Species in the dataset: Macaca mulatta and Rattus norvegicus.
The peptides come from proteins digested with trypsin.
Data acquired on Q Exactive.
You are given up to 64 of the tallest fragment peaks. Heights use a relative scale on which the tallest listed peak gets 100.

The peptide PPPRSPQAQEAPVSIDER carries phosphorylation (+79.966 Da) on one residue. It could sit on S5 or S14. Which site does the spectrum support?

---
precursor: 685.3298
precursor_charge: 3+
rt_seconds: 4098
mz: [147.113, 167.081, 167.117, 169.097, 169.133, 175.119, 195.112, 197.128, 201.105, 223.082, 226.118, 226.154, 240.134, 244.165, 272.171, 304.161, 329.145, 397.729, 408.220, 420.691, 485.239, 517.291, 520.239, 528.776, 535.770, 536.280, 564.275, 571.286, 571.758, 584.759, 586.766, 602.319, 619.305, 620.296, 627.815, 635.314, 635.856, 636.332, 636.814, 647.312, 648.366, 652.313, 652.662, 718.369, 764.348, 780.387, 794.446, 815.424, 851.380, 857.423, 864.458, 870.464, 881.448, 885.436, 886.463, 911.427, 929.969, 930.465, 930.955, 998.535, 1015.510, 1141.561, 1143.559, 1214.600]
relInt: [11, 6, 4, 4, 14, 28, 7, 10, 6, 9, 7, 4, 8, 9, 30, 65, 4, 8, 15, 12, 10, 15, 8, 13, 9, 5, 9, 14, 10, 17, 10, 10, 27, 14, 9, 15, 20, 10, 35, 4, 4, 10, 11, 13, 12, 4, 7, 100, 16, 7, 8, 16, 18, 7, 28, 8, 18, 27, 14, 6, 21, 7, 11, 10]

It sits on S5: PPPRS[Phospho]PQAQEAPVSIDER. Ion(s) y(5) at 619.305, y(7) at 815.424 and y(8) at 886.463: match for S5, no match for S14.

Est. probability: 0.99
Marked peaks:
m/z 175.119: y(1)
m/z 304.161: y(2)
m/z 619.305: y(5)
m/z 718.369: y(6)
m/z 815.424: y(7)
m/z 408.220: y(7)++
m/z 886.463: y(8)
m/z 1015.510: y(9)
m/z 1143.559: y(10)
m/z 1214.600: y(11)
m/z 195.112: b(2)
m/z 420.691: b(7)++
m/z 520.239: b(9)++
m/z 584.759: b(10)++
m/z 881.448: y(16)-H3PO4++
m/z 929.969: y(17)-H3PO4++
m/z 517.291: b(5)-H3PO4
m/z 535.770: b(10)-H3PO4++
m/z 571.286: b(11)-H3PO4++
m/z 167.117: a(2)
m/z 652.662: precursor-H3PO4+++
m/z 169.097: AP internal
m/z 169.133: PV-CO internal
m/z 197.128: PV internal
m/z 226.118: PQ internal
m/z 329.145: AQE internal
m/z 930.465: y(17)-H3PO4++ iso1